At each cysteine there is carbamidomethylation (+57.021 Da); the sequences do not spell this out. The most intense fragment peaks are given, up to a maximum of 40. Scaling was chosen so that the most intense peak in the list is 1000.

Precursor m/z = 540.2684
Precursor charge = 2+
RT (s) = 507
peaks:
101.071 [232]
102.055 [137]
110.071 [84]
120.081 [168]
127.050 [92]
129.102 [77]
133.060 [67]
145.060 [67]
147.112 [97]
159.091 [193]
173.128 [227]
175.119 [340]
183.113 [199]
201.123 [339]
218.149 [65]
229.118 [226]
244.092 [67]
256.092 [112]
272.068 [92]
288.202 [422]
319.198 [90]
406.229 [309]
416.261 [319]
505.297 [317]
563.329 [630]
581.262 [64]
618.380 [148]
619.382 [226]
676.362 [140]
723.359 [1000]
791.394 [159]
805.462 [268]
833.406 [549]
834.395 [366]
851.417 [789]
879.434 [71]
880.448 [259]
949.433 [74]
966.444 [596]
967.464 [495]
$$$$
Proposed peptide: LDQCFQLR (0.99)
Modifications: only the fixed ones
Theoretical neutral mass: 1078.5230 Da
Error: -0.7 ppm
Share of listed intensity explained: 54%
Backbone bonds with an ion: 7 of 7
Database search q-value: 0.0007
Residues the ladder does not order: none
Explained peaks: y1 +R 175.12, y2 +L 288.20, y3 +Q 416.26, y4 +F 563.33, y5 +C 723.36, y6 +Q 851.42, y7 +D 966.44, b2 +LD 229.12, y6-NH3 834.40, a2 201.12, internal DQ 244.09, Q immonium 101.07, F immonium 120.08

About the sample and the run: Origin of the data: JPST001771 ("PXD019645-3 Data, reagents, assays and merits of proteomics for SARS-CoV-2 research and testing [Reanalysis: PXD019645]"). Sample conditions: material: cells. Cleaved with trypsin. Tandem mass spectra were obtained on Orbitrap Fusion Lumos.